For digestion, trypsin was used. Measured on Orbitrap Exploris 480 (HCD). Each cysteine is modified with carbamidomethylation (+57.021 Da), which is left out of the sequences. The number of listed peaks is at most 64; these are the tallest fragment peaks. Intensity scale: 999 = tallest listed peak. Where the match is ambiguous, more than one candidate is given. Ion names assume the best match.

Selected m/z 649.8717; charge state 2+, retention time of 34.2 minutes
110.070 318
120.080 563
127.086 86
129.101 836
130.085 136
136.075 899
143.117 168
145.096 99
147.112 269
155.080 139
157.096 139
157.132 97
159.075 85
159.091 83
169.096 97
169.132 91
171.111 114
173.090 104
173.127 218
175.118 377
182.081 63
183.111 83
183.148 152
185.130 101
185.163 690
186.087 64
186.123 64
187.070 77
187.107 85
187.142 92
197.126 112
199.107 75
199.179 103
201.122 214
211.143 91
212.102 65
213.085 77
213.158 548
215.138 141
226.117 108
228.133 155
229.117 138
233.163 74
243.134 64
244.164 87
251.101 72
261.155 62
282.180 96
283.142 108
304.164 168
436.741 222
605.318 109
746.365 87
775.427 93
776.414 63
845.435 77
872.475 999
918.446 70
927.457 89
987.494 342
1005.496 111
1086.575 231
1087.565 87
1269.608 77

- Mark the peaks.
  175.118: y1 +R, 304.164: y2 +E, 605.318: y5 +STL, 775.427: y7 +GL, 872.475: y8 +P, 436.741: y8^2, 987.494: y9 +D, 1086.575: y10 +V, 213.158: b2 +IV, 185.163: a2

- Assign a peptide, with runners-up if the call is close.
    IVVDPGLSTLER, probability 99%

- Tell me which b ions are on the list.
  b2.

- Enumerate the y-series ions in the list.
  y1, y2, y5, y7, y8, y9 and y10.